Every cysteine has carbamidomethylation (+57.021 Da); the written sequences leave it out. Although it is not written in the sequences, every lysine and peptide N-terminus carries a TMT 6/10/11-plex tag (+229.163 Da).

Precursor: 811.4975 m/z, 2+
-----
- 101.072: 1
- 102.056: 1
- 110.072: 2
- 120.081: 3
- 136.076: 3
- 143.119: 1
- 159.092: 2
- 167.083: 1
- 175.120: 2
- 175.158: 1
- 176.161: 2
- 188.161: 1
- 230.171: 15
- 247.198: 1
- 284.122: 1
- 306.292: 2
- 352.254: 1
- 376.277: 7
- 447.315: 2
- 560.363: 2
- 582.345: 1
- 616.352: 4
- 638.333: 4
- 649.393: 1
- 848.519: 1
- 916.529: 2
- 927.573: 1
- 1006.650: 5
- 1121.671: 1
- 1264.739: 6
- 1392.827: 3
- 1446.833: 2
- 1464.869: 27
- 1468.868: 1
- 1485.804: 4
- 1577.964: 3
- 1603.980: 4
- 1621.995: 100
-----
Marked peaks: no assignments
Likeliest peptide: no peptide assigned

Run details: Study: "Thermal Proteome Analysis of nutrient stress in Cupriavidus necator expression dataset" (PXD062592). The sample was sourced from Cupriavidus necator H16. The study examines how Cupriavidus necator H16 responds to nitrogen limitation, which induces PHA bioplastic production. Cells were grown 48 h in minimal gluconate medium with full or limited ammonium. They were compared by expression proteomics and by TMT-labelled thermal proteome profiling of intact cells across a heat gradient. The proteins were cleaved with trypsin. MS used: Q Exactive. Fragments with a clear isotope pattern were recalculated as singly charged ions.